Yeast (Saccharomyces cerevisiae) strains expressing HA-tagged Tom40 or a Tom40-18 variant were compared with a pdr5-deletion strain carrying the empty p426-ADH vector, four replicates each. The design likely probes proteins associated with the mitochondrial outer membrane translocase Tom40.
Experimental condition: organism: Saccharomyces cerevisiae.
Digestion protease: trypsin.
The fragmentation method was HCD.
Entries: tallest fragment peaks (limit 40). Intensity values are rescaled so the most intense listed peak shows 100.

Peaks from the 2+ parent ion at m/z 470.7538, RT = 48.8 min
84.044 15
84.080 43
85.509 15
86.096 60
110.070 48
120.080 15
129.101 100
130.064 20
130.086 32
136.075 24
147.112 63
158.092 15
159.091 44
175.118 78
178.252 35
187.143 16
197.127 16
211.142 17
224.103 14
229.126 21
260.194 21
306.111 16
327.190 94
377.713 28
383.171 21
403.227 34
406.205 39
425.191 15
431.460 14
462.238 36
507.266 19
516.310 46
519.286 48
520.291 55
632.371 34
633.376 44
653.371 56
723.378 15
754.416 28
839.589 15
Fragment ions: 147.112 is y1 +K | 403.227 is y4 +ANA | 516.310 is y5 +L | 653.371 is y6 +H | 327.190 is y6++ | 754.416 is y7 +T | 377.713 is y7++ | 425.191 is b3 +WTH | 129.101 is y1-H2O | 130.086 is y1-NH3 | 462.238 is precursor-NH3++ | 84.080 is immonium K-NH3 | 86.096 is immonium L/I | 110.070 is immonium H | 159.091 is immonium W
Top hit: WTHLANAK (near certain, 99%)
Modifications: none
Precursor error: +0.4 ppm
Bond coverage: 5 of 7
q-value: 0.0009
Residues whose order the peaks leave open: A5-A7